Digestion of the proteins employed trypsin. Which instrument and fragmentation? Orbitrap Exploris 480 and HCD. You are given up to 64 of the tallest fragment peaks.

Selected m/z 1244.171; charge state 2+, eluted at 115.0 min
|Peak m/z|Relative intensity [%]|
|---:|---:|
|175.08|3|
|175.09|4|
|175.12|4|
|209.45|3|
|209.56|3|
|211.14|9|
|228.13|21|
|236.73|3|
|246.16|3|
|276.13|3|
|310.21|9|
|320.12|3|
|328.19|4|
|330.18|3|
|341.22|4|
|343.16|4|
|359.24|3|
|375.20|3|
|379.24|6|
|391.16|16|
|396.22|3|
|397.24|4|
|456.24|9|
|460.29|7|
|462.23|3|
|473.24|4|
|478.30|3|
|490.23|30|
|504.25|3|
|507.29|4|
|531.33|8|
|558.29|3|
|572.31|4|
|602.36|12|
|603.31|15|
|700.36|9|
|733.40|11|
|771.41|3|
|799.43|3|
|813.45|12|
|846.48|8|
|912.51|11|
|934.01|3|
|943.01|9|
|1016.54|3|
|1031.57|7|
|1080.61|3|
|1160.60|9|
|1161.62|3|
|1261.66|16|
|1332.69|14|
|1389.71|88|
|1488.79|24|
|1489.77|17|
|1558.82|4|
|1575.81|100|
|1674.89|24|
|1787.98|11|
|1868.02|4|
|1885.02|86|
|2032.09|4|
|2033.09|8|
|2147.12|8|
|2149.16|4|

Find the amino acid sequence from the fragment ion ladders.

The precursor is at m/z 1244.171, its charge is 2+, and its neutral mass is 2486.327 Da.

y ions read from the C-terminal end; the starting point is water plus a proton (19.018):
y1 175.12: +156.10 = R
y2 246.16: +71.04 = A
y3 359.24: +113.08 = L/I
y4 460.29: +101.05 = T
y5 531.33: +71.04 = A
y6 602.36: +71.03 = A
y7 733.40: +131.04 = M
y8 846.48: +113.08 = L/I
y10 1031.57: +185.09 = a gap (could be A + N, or G + Q, in either order)
y11 1160.60: +129.03 = E
y12 1261.66: +101.06 = T
y13 1332.69: +71.03 = A
y14 1389.71: +57.02 = G
y15 1488.79: +99.08 = V
y16 1575.81: +87.02 = S
y17 1674.89: +99.08 = V
y18 1787.98: +113.09 = L/I
y19 1885.02: +97.04 = P
y20 2032.09: +147.07 = F
y21 2147.12: +115.03 = D
Taking the last y ion from MH+ leaves 340.21 = a gap (residues unknown)

In the b series, reading runs from the N-terminus and begins at a proton (1.007):
b? 228.13: +227.12 = a gap (could be A + R, or L/I + N, or Q + V, in either order)
b? 341.22: +113.09 = L/I
b? 456.24: +115.02 = D
b? 603.31: +147.07 = F
b? 700.36: +97.05 = P
b? 813.45: +113.09 = L/I
b? 912.51: +99.06 = V

These singly charged ions give only part of the sequence: [227.12]LDFPLVSVGATE[185.09]LMAATLAR. Each L may be isoleucine.

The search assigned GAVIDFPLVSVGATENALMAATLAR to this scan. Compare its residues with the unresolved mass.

- GAV: calculated 227.127, observed 227.12
- NA: calculated 185.080, observed 185.09
The whole peptide comes to 2486.320 Da, against 2486.327 measured.

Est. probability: 99%
Assigned peaks:
175.12 y1
211.14 PL internal
228.13 b3
246.16 y2
310.21 PLV internal
328.19 VID internal
341.22 b4
359.24 y3
397.24 PLVS internal
456.24 b5
460.29 y4
473.24 IDFP internal
531.33 y5
602.36 y6
603.31 b6
700.36 b7
733.40 y7
813.45 b8
846.48 y8
912.51 b9
934.01 y19-H2O^2
943.01 y19^2
1016.54 y20^2
1031.57 y10
1080.61 b11-H2O
1160.60 y11
1261.66 y12
1332.69 y13
1389.71 y14
1488.79 y15
1575.81 y16
1674.89 y17
1787.98 y18
1885.02 y19
2032.09 y20
2033.09 y20+i
2147.12 y21